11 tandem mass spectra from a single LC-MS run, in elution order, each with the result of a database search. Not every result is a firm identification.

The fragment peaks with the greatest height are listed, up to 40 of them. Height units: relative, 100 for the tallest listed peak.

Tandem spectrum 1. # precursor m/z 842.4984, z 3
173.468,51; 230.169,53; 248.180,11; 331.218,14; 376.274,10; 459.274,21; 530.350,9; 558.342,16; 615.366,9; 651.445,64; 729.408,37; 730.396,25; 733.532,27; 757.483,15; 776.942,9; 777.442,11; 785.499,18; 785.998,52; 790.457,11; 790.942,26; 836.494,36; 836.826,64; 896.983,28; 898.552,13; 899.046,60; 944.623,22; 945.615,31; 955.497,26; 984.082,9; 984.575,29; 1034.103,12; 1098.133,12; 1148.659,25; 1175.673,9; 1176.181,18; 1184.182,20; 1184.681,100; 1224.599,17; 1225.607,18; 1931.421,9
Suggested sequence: (tmt)-TQVGNPEGPN(deam)K(tmt)PNK(tmt)K(tmt)
Confidence: probable, 90%
Also possible: (tmt)-TQVGNPEGPNK(tmt)PN(deam)K(tmt)K(tmt), outside chance, 5%
The peaks do not settle the modification site.
Fragment annotation (first sequence):
y1 376.274
y2 733.532
y4 944.623
y5²⁺ 651.445
y7²⁺ 757.483
y8²⁺ 785.998
y10²⁺ 899.046
y12²⁺ 984.575
y13²⁺ 1034.103
y14²⁺ 1098.133
b1 331.218
b2 459.274
b3 558.342
b4 615.366
b5 729.408
b7 955.497
b10 1224.599
b13²⁺ 896.983
a3 530.350
parent-H2O³⁺ 836.494
parent-NH3³⁺ 836.826
cleaved tag 230.169
b10 iso1 1225.607

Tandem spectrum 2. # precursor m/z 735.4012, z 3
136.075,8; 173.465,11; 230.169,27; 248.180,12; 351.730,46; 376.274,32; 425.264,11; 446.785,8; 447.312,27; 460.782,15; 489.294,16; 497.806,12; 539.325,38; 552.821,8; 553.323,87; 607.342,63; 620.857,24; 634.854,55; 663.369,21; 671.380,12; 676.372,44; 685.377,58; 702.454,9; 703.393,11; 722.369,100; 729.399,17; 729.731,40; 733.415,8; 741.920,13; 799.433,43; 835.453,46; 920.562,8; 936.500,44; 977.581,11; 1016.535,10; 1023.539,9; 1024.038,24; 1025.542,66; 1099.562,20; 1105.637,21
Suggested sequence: (tmt)-K(tmt)N(deam)FAGQYTIDC(cam)AK(tmt)
Confidence: secure, 99%
Fragment annotation:
y1 376.274
y2 447.312
y3 607.342
y4 722.369
y5 835.453
y6 936.500
y7 1099.562
b2 702.454
b2²⁺ 351.730
b3²⁺ 425.264
b4 920.562
b4²⁺ 460.782
b5 977.581
b5²⁺ 489.294
b6 1105.637
b6²⁺ 553.323
b7²⁺ 634.854
b8²⁺ 685.377
b9²⁺ 741.920
b10²⁺ 799.433
b8-H2O²⁺ 676.372
parent-H2O³⁺ 729.399
parent-NH3³⁺ 729.731
imm(Y) 136.075
cleaved tag 230.169

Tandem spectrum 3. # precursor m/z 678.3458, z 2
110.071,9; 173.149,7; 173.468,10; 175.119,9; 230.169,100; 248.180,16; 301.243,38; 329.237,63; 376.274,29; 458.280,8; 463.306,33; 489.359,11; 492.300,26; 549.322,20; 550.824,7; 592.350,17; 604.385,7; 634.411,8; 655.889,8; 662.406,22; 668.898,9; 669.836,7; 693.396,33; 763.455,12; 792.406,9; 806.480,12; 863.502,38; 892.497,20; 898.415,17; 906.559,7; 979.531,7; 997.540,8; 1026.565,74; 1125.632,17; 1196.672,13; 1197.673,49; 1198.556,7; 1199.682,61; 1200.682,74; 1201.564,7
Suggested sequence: (tmt)-LN(deam)GYNFQNR
Confidence: outside chance, 35%
Also possible: other, favoured, 65%
Fragment annotation:
y1 175.119
y7 898.415
b2 458.280
b5 792.406
parent-NH3²⁺ 669.836
cleaved tag 230.169

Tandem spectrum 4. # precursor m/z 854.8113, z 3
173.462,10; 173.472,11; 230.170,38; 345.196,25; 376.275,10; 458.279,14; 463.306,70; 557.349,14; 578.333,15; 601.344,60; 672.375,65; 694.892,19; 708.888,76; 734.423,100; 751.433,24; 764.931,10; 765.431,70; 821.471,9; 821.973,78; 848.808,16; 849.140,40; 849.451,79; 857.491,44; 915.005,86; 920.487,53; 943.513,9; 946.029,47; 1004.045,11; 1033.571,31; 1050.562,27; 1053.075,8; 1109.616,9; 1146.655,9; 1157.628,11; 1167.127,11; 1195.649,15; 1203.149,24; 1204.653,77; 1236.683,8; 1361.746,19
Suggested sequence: (tmt)-DIVDGK(tmt)DSQILAN(deam)GVDSK(tmt)
Confidence: secure, 99%
Fragment annotation:
y1 376.275
y2 463.306
y3 578.333
y5 734.423
y6 849.451
y7 920.487
y8 1033.571
y9 1146.655
y11 1361.746
y14²⁺ 946.029
y16²⁺ 1053.075
y17²⁺ 1109.616
b1 345.196
b2 458.279
b3 557.349
b4 672.375
b7²⁺ 601.344
b9²⁺ 708.888
b10²⁺ 765.431
b11²⁺ 821.973
b12²⁺ 857.491
b13²⁺ 915.005
b14²⁺ 943.513
b16²⁺ 1050.562
parent-H2O³⁺ 848.808
parent-NH3³⁺ 849.140
cleaved tag 230.170

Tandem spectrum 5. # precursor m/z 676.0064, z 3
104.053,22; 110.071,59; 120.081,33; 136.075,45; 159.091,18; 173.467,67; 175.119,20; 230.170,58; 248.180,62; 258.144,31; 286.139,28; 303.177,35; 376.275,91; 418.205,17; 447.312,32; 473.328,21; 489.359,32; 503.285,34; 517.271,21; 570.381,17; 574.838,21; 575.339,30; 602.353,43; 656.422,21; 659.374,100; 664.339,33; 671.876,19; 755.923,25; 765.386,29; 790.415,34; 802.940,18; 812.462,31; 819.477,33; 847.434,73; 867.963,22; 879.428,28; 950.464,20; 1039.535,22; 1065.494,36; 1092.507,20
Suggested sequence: (tmt)-MAAVGMGLDANTFVDAGR at M+1
Confidence: secure, 99%
Fragment annotation:
y1 175.119
y3 303.177
y4 418.205
y5 517.271
y6 664.339
y7 765.386
y8 879.428
y9 950.464
y10 1065.494
b3 503.285
b4 602.353
b5 659.374
b6 790.415
b7 847.434
internal-GLD 286.139
imm(M) 104.053
imm(F) 120.081
cleaved tag 230.170

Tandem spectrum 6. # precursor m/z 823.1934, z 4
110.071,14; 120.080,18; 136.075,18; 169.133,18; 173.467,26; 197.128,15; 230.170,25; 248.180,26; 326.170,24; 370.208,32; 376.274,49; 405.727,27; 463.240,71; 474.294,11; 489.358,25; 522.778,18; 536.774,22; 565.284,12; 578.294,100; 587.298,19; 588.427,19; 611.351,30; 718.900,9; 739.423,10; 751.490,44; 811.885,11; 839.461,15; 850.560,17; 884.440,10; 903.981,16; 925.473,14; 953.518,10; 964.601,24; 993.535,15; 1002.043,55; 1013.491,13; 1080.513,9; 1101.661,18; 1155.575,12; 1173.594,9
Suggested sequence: (tmt)-MLHQADFTIPVEIEGNYHNVYVIK(tmt) at M+1
Confidence: secure, 99%
Fragment annotation:
y1 376.274
y2 489.358
y3 588.427
y4 751.490
y5 850.560
y6 964.601
y7 1101.661
y12²⁺ 839.461
y13²⁺ 903.981
y14²⁺ 953.518
y15²⁺ 1002.043
b2 474.294
b3 611.351
b4²⁺ 370.208
b5²⁺ 405.727
b6 925.473
b6²⁺ 463.240
b7²⁺ 536.774
b8 1173.594
b8²⁺ 587.298
y15-NH3²⁺ 993.535
b8-H2O 1155.575
b8-H2O²⁺ 578.294
internal-PV-CO 169.133
internal-PV 197.128
internal-PVE 326.170
imm(H) 110.071
imm(F) 120.080
imm(Y) 136.075
cleaved tag 230.170

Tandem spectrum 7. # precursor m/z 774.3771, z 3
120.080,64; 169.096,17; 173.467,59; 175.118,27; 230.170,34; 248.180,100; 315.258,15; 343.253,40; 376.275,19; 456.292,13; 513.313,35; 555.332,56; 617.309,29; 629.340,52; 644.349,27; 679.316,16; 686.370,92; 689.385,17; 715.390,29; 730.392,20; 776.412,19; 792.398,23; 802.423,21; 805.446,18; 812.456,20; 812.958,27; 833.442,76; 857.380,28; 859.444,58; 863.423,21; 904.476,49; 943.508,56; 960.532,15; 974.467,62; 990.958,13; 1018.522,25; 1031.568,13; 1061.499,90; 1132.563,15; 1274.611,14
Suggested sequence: (tmt)-LPDMFANNQSN(deam)GSAMGPALR
Confidence: secure, 99%
Fragment annotation:
y1 175.118
y4 456.292
y5 513.313
y6 644.349
y7 715.390
y8 802.423
y9 859.444
y10 974.467
y11 1061.499
b1 343.253
b3 555.332
b4 686.370
b5 833.442
b6 904.476
b7 1018.522
b8 1132.563
a1 315.258
a5 805.446
internal-PA 169.096
imm(F) 120.080
cleaved tag 230.170

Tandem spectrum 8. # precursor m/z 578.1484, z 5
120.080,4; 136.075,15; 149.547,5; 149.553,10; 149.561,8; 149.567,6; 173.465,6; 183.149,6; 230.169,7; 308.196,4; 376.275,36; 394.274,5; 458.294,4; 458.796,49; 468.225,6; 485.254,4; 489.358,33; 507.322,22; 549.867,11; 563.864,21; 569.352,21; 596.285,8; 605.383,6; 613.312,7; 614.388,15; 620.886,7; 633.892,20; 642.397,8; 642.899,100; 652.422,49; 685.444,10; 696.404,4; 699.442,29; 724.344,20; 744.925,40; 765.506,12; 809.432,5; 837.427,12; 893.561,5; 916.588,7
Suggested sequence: (tmt)-SK(tmt)LEPITGIPPLC(cam)QQIYLK(tmt) at M+1
Confidence: secure, 99%
Fragment annotation:
y1 376.275
y2 489.358
y3 652.422
y4 765.506
y5 893.561
y9²⁺ 696.404
y10²⁺ 744.925
b3²⁺ 394.274
b4 916.588
b4²⁺ 458.796
b5²⁺ 507.322
b6²⁺ 563.864
b7²⁺ 614.388
b8²⁺ 642.899
b9²⁺ 699.442
b7-H2O²⁺ 605.383
b8-H2O²⁺ 633.892
internal-IPP 308.196
internal-PPLC(cam) 468.225
internal-PPLC(cam)Q 596.285
internal-PPLC(cam)QQ 724.344
imm(Y) 136.075
cleaved tag 230.169

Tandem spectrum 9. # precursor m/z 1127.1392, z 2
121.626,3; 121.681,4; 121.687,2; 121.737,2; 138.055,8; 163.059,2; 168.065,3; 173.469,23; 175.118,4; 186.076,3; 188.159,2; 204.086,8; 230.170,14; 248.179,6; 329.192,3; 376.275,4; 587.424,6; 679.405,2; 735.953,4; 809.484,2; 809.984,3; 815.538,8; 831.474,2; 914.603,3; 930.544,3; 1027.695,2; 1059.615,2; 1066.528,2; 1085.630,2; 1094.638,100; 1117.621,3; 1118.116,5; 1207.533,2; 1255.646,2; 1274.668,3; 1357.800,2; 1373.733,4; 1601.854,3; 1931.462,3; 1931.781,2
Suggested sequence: (tmt)-K(tmt)LDVISNELFIEAM(ox)R at M+1
Confidence: secure, 99%
Fragment annotation:
y1 175.118
b1 587.424
b3 815.538
b4 914.603
b5 1027.695
b8 1357.800
b8²⁺ 679.405
b9²⁺ 735.953
b10²⁺ 809.484
b12²⁺ 930.544
y3-CH4SO 329.192
y7-CH4SO 831.474
y11-CH4SO 1274.668
y12-CH4SO 1373.733
y14-CH4SO 1601.854
parent-CH4SO²⁺ 1094.638
parent-H2O²⁺ 1117.621
parent-NH3²⁺ 1118.116
cleaved tag 230.170
b10²⁺ iso1 809.984

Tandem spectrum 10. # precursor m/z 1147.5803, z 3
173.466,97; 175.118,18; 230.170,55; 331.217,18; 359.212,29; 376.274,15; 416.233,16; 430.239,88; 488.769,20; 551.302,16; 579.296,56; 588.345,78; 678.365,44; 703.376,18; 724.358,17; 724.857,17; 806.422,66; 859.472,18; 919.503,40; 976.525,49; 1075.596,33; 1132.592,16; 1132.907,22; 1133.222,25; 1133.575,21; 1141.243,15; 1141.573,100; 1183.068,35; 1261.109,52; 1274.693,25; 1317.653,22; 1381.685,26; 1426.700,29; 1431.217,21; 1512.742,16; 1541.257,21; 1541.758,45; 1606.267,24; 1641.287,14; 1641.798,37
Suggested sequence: (tmt)-EGYVQLGVAQYAGALNETWWDRDLSVGGR at M+1
Confidence: secure, 99%
Fragment annotation:
y1 175.118
y6 588.345
y7 703.376
y8 859.472
y8²⁺ 430.239
y12²⁺ 724.358
y21²⁺ 1183.068
y23²⁺ 1261.109
y24²⁺ 1317.653
y25²⁺ 1381.685
y26²⁺ 1431.217
y27²⁺ 1512.742
y28²⁺ 1541.257
b1 359.212
b2 416.233
b3 579.296
b4 678.365
b5 806.422
b6 919.503
b7 976.525
b8 1075.596
b10 1274.693
b23²⁺ 1426.700
a1 331.217
a3 551.302
parent-H2O³⁺ 1141.243
parent-NH3³⁺ 1141.573
cleaved tag 230.170
y12²⁺ iso1 724.857
y28²⁺ iso1 1541.758

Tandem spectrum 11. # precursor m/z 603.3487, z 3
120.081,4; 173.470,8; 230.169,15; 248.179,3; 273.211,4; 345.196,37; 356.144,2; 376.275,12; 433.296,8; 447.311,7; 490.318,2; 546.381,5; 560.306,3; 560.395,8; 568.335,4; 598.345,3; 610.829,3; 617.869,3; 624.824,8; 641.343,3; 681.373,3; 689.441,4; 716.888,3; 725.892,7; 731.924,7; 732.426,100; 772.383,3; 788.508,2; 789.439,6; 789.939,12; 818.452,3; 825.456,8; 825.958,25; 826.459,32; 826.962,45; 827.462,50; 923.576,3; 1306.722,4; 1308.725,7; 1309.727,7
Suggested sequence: no confident match

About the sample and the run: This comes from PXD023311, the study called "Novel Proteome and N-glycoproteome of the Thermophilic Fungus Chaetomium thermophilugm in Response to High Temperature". The specimen is from Thermochaetoides thermophila. Recorded for this sample: strain: CGMCC 3.17990; material: mycelium; medium: CCM medium; time: 3 days growth; temperature: 30, 50 and 55 °C mixed in one TMT set; fraction: 9. Proteolysis: trypsin. Fragmentation by HCD; spectra measured on Q Exactive Plus.